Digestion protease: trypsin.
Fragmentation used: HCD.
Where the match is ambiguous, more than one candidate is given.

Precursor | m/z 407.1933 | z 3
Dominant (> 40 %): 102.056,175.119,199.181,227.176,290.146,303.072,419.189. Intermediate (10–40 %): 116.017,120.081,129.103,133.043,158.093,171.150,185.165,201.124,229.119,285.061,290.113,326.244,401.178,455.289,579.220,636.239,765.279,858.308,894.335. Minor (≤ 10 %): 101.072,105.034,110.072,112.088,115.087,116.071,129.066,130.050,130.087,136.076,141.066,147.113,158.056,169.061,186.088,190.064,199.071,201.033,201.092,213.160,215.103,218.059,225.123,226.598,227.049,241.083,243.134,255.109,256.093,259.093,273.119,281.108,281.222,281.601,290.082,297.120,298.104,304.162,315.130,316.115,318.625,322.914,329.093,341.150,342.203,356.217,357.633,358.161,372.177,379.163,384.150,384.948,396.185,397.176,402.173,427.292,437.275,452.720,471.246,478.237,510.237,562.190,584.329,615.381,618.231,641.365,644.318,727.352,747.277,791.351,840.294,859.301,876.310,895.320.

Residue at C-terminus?
It is arginine (R).

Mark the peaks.
102.056  imm. E
112.088  imm. R-NH3
133.043  imm. C(cam)
158.093  y1-NH3
175.119  y1
185.165  internal-LV-CO
190.064  internal-GC[+57.0215]-CO
199.181  a2
201.092  y3-H2O²⁺
201.124  internal-VE-CO
213.160  internal-LV
218.059  internal-GC[+57.0215]
227.176  b2
229.119  internal-VE
241.083  internal-EE-H2O
259.093  internal-EE
273.119  y2-NH3
281.108  y4-H2O²⁺
281.601  y4-NH3²⁺
290.082  internal-C[+57.0215]E
290.113  y4²⁺
290.146  y2
298.104  internal-EEG-H2O
316.115  internal-EEG
318.625  y5²⁺
326.244  b3
342.203  internal-LVE
358.161  internal-VEE
401.178  y3-H2O
419.189  y3
427.292  a4
437.275  b4-H2O
455.289  b4
471.246  internal-LVEE
562.190  y4-NH3
579.220  y4
584.329  b5
618.231  y5-H2O
636.239  y5
747.277  y6-H2O
765.279  y6
876.310  y7-H2O
894.335  y7

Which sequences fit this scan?
LLVEEGC[+57.0215]EDR [confident]

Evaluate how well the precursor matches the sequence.
Computed m/z 407.1923, giving +2.5 ppm error.